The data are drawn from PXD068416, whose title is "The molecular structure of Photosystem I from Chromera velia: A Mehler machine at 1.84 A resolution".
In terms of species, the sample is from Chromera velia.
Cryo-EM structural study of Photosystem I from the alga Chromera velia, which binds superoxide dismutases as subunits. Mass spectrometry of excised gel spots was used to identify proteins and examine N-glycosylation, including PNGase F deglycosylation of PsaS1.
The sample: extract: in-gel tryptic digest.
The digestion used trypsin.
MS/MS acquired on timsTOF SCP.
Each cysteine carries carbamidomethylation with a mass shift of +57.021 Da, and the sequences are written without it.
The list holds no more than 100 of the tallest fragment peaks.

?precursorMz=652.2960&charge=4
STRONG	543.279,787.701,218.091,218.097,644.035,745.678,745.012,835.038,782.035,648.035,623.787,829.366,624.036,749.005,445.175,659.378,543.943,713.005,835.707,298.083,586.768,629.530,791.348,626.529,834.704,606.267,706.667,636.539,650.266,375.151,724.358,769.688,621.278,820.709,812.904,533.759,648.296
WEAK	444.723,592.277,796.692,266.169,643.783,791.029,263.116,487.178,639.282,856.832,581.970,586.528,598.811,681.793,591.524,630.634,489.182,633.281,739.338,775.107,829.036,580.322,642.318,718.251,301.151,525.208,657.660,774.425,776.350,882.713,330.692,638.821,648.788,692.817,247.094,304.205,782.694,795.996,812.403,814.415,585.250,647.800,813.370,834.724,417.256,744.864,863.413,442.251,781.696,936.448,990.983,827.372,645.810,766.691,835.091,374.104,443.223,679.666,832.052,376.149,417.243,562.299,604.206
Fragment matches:
mz,ion
417.256,y3 +NKR
659.378,y5 +EI
774.425,y6 +D
533.759,y8++ +YE
814.415,y12++
543.279,y12+++
936.448,y14++ +ED
657.660,y15+++ +V
706.667,y16+++ +M[Oxidation]
745.012,y17+++ +D
787.701,y18+++ +Q
623.787,y19++++ +M
489.182,b4
443.223,y7-H2O++
724.358,y11-NH3++
863.413,y13-NH3++
718.251,b6-NH3
218.097,a2
647.800,precursor-H2O++++
648.035,precursor-NH3++++
624.036,y19++++ iso1
Putative peptide: NMQDM[Oxidation]VEDYRNKYEDEINKR [75%]; else NM[Oxidation]QDMVEDYRNKYEDEINKR [25%]
Same sequence; the site is what is uncertain.